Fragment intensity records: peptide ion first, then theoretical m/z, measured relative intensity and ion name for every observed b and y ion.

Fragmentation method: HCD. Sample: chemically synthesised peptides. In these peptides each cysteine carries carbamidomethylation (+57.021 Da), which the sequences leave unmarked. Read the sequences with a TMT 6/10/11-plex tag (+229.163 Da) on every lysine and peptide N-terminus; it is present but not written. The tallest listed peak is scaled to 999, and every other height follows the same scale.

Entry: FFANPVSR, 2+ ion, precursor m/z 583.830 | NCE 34
175.119 430 y1
262.151 60 y2
377.239 300 b1
458.272 150 y4
524.307 160 b2
572.315 70 y5
595.344 220 b3
643.352 160 y6
709.387 999 b4
790.421 380 y7
806.440 40 b5
905.508 190 b6
992.540 140 b7

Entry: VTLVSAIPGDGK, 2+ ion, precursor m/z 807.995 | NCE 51
329.239 869 b1
376.276 80 y1
430.286 999 b2
433.297 450 y2
543.370 609 b3
548.324 40 y3
605.346 60 y4
642.439 360 b4
702.398 220 y5
729.471 260 b5
800.508 30 b6

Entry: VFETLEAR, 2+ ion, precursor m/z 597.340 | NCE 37
175.119 470 y1
246.156 999 y2
329.239 340 b1
375.199 30 y3
476.307 130 b2
488.283 40 y4
589.330 200 y5
605.350 300 b3
706.397 460 b4
718.373 70 y6
819.481 250 b5
865.441 310 y7
948.524 350 b6

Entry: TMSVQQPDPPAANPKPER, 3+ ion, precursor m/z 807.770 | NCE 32
175.119 10 y1
331.218 10 b1
401.214 10 y3
428.266 10 y5++
462.258 20 b2
549.290 40 b3
604.851 60 y9++
648.359 50 b4
653.377 999 y10++
759.417 20 y12++
776.417 70 b5
855.525 20 y5
904.476 90 b6
1040.605 10 y7
1116.556 290 b8
1208.695 30 y9
1305.748 60 y10